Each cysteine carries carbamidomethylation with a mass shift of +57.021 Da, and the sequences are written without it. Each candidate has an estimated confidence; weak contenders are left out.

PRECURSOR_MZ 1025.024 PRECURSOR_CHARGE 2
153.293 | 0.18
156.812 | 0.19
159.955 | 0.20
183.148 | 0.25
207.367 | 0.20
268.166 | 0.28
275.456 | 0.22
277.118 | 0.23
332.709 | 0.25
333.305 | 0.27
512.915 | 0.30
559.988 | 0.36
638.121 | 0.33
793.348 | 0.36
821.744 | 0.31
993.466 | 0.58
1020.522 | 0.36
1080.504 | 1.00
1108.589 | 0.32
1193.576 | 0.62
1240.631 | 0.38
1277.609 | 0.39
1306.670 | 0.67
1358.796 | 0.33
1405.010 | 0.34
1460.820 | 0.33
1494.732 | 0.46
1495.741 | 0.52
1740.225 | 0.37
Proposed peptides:
- SSLGPLGMLLSSLSDGDMIR: 90%
Theoretical neutral mass: 2048.0282 Da | Bond coverage: 6 of 19 | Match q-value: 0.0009 | Neutral mass: 2048.033 Da
Assigned peaks: 268.166 -> internal-LGP, 793.348 -> y(7), 993.466 -> y(9), 1080.504 -> y(10), 1193.576 -> y(11), 1306.670 -> y(12), 1494.732 -> y(14), 1495.741 -> y(14) M+1

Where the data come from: Digestion of the proteins employed trypsin. The fragmentation method was HCD.